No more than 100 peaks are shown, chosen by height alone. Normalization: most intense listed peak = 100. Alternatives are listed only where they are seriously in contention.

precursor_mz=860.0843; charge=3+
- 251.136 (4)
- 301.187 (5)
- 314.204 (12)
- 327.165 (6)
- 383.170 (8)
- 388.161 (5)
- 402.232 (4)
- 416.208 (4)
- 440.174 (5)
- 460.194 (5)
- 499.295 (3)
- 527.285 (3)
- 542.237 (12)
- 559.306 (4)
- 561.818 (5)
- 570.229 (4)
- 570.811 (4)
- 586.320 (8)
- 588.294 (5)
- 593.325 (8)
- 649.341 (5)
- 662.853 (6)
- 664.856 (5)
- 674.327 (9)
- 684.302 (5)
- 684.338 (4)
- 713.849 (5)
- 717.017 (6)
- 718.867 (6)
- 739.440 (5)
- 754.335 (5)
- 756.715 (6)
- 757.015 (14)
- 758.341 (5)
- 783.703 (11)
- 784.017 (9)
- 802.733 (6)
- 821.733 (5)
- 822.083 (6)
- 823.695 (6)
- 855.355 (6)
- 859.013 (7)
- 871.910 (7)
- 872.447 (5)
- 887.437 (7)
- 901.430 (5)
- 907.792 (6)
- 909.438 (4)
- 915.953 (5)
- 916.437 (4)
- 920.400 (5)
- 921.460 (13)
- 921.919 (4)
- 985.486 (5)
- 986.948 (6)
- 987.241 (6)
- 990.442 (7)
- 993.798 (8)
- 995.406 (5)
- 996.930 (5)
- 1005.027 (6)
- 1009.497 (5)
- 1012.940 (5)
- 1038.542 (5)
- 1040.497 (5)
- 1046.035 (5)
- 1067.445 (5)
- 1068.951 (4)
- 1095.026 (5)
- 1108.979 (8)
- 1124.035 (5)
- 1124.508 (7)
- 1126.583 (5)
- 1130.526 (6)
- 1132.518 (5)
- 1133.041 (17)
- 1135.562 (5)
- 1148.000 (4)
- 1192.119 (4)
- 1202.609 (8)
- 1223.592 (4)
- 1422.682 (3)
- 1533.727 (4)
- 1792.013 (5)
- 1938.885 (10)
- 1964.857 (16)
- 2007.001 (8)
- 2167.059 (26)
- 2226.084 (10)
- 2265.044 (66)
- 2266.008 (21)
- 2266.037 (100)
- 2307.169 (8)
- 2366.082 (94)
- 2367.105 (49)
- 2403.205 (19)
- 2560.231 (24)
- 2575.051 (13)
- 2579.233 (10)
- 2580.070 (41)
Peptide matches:
1) VLTPTQVMNRPSSIS(+79.97)WDGLDPGK | 50%
2) VLTPTQVMNRPSS(+79.97)ISWDGLDPGK | 25%
3) something unlisted | 25%
These differ only in where the modification sits.
Assignments, taking the likeliest candidate:
2266.037  y20 13C
2366.082  y21
2265.044  y20
2367.105  y21 13C
2167.059  y20-H3PO4
1133.041  y20²⁺
314.204  b3
1938.885  y17
586.320  y6
1124.508  y20-NH3²⁺
887.437  y8
662.853  b12²⁺
1130.526  b20-H2O²⁺
327.165  int. PTQ
739.440  b7
1124.035  y20-H2O²⁺
920.400  y16²⁺
301.187  y3
561.818  b10-H2O²⁺
570.811  b10²⁺
416.208  y4

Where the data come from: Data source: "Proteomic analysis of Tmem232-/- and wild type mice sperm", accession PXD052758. This one is from Mus musculus. Sample conditions: material: sperm from caudal epididymis; time: 8 weeks old; multiplexed genotypes: Tmem232 knockout and wild type. Peptides were produced with trypsin as the protease. Acquired on timsTOF Pro. The software merged each recognised isotope cluster into one peak at charge 1.